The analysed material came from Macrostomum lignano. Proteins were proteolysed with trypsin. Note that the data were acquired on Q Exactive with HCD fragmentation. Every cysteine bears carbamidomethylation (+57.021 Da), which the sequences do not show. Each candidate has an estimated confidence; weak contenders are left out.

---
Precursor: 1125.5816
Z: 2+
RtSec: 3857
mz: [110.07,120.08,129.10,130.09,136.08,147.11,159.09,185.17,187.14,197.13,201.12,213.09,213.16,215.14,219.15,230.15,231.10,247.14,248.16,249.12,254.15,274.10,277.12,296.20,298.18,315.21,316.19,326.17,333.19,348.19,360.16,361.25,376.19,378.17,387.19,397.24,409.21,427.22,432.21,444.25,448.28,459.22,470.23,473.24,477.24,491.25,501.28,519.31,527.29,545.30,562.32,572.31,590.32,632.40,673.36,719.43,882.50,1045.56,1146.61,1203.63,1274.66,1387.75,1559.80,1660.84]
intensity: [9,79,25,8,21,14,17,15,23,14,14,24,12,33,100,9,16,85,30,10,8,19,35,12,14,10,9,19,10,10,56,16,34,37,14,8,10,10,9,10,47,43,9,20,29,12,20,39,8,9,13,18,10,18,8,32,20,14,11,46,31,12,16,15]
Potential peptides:
#1 VFETLTGDLAGTYYSLASLTK (near certain, 99%)
Modified residues: none
Formula: C103H160N22O34
Precursor error: +0.9 ppm
Backbone bonds with an ion: 18 of 20
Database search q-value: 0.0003
Matched peaks: a2 219.15, b2 247.14, imm(F) 120.08, internal FET-18 360.16, y4 448.28, y11 1203.63, b4-18 459.22, y5 519.31, internal FET 378.17, internal FE 277.12, b3 376.19, internal TL 215.14, y7 719.43, y12 1274.66, y2 248.16, b4 477.24, y1-18 129.10, internal ET-18 213.09, internal TL-28 187.14, imm(Y) 136.08, y8 882.50, internal TGD 274.10, b5-18 572.31, y6 632.40, y15 1559.80, y3 361.25, internal ET 231.10, y16 1660.84, y9 1045.56, internal SL 201.12, internal TL-18 197.13, y1 147.11, internal TLT-18 298.18, internal LTGD 387.19, a5 562.32, y13 1387.75, internal FETL 491.25, y10 1146.61, b5 590.32, internal FE-28 249.12, a3 348.19, y2-18 230.15, internal TLT 316.19, b6-18 673.36, y1-17 130.09